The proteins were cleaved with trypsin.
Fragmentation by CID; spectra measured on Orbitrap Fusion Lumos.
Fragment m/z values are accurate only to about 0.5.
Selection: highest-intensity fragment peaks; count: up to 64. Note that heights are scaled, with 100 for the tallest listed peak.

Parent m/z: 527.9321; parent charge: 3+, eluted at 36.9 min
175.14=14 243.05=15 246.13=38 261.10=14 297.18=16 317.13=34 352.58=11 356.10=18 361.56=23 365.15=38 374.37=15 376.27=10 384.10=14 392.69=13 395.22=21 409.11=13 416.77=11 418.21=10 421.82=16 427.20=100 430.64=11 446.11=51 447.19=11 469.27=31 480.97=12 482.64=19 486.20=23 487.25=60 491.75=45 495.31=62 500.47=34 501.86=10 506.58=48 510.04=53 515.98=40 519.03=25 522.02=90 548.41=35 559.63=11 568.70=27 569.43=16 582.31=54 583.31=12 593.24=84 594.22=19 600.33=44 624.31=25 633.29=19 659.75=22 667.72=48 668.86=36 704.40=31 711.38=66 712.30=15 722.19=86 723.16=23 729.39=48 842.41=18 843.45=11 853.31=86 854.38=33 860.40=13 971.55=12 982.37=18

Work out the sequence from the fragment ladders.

Precursor m/z = 527.9321, charge = 3+, neutral mass = 1580.774 Da.

y ions, from the C-terminus, starting at water plus a proton (19.018):
y1 175.14: +156.12 = R
y2 246.13: +70.99 = A
y3 317.13: +71.00 = A
y4 446.11: +128.98 = E
y5 593.24: +147.13 = a mass that would fit F, or M(+15.99)
y6 722.19: +128.95 = E
y7 853.31: +131.12 = M
y8 982.37: +129.06 = E
The gap from the last y ion to the whole peptide (MH+) is 599.41, which corresponds to an unresolved gap

b ions, from the N-terminus, starting at a proton (1.007):
b2 487.25: +486.24 = a gap that fits E + K(+229.16) (order open)
b3 600.33: +113.08 = L/I
b4 729.39: +129.06 = E
b5 860.40: +131.01 = M

Reading, N- to C-terminus: <gap 486.24>LEME<gap 147.13>EAAR (unresolved stretches are given as masses). Any L could be I.

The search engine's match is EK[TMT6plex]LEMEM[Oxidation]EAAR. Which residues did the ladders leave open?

486.24 Da is EK[TMT6plex], whose residues add up to 486.300.
147.13 Da is M[Oxidation], whose residues add up to 147.035.
The whole peptide comes to 1580.774 Da, against 1580.774 measured.

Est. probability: 0.99
Explained peaks:
175.14 y1
246.13 y2
297.18 y5 2+
317.13 y3
361.56 y6 2+
365.15 b4 2+
421.82 b5-H2O 2+
427.20 y7 2+
430.64 b5 2+
446.11 y4
447.19 y4 M+1
469.27 b2-H2O
486.20 b6-H2O 2+
487.25 b2
491.75 y8 2+
495.31 b6 2+
522.02 precursor-H2O 3+
548.41 y9 2+
568.70 b7 2+
582.31 b3-H2O
593.24 y5
594.22 y5 M+1
600.33 b3
624.31 b8-H2O 2+
633.29 b8 2+
659.75 b9-H2O 2+
704.40 b10 2+
711.38 b4-H2O
712.30 b4-H2O M+1
722.19 y6
723.16 y6 M+1
729.39 b4
842.41 b5-H2O
843.45 b5-H2O M+1
853.31 y7
854.38 y7 M+1
860.40 b5
982.37 y8